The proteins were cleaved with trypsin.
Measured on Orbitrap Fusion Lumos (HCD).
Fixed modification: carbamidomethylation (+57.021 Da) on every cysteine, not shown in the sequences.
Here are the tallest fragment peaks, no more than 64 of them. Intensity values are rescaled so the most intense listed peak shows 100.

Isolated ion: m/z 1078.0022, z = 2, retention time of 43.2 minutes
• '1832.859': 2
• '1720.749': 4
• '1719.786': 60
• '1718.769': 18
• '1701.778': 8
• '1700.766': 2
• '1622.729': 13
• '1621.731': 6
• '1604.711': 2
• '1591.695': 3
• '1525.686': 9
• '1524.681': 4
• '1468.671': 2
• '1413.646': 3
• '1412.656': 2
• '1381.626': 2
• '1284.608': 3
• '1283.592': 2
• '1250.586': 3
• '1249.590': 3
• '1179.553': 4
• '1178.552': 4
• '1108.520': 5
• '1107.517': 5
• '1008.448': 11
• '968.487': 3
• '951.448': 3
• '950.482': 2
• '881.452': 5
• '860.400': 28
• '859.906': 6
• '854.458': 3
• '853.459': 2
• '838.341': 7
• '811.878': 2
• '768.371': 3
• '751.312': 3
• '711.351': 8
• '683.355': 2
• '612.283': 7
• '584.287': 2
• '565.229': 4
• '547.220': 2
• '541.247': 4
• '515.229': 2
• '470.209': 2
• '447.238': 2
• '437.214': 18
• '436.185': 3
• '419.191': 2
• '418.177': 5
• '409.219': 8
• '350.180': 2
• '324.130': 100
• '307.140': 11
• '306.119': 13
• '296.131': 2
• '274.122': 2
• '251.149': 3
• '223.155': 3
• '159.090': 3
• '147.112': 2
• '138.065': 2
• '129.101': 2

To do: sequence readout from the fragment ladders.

The uncharged mass of the precursor at m/z 1078.0022 (2+) is 2153.990 Da.

Reading from the C-terminal end, the y series starts at water plus a proton (19.018):
y1 147.112: +128.094 = K
y2 307.140: +160.028 = C(+57.02)
y3 436.185: +129.045 = E
y4 565.229: +129.044 = E
y5 751.312: +186.083 = W
y6 838.341: +87.029 = S
y8 1008.448: +170.107 = a gap consistent with A + V, or G + L/I
y9 1107.517: +99.069 = V
y10 1178.552: +71.035 = A
y11 1249.590: +71.038 = A
y? 1524.681: +275.091 = a gap consistent with M(+15.99) + Q
y? 1621.731: +97.050 = P
y? 1718.769: +97.038 = P
MH+ exceeds the last y ion by 436.23, corresponding to a gap (residues unknown)

b ions: N-terminus first, starting mass one proton (1.007):
b? 324.130: +323.123 = a gap consistent with H + W
b? 437.214: +113.084 = L/I

Partial sequence: [gap 323.123]LPP[gap 275.091]AAV[gap 170.107]SWEECK. L stands for leucine or isoleucine, which have the same mass.

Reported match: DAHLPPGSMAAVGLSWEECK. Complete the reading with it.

Gap 323.123 -> DAH (323.123)
Gap 275.091 -> GSM (275.094)
Gap 170.107 -> GL (170.106)
The peptide's calculated mass is 2153.987 Da.

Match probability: 99%
Annotation: {"y1-H2O": 129.101, "y1": 147.112, "Imm-W": 159.090, "int(HL-CO)": 223.155, "int(HL)": 251.149, "int(MAA)": 274.122, "a3": 296.131, "b3-H2O": 306.119, "y2": 307.140, "b3": 324.130, "a4": 409.219, "y3-H2O": 418.177, "y3": 436.185, "b4": 437.214, "int(PPGSM)": 470.209, "int(PGSMAA)": 515.229, "int(PPGSMA)": 541.247, "y4-H2O": 547.220, "y4": 565.229, "y5": 751.312, "y6": 838.341, "y16²⁺": 859.906, "b17²⁺": 860.400, "y8": 1008.448, "y9": 1107.517, "y9 M+1": 1108.520, "y10": 1178.552, "y10 M+1": 1179.553, "y11": 1249.590, "y11 M+1": 1250.586, "y14": 1524.681, "y15-NH3": 1604.711, "y15": 1621.731, "y16-H2O": 1700.766, "b17-H2O": 1701.778, "y16": 1718.769, "b17": 1719.786}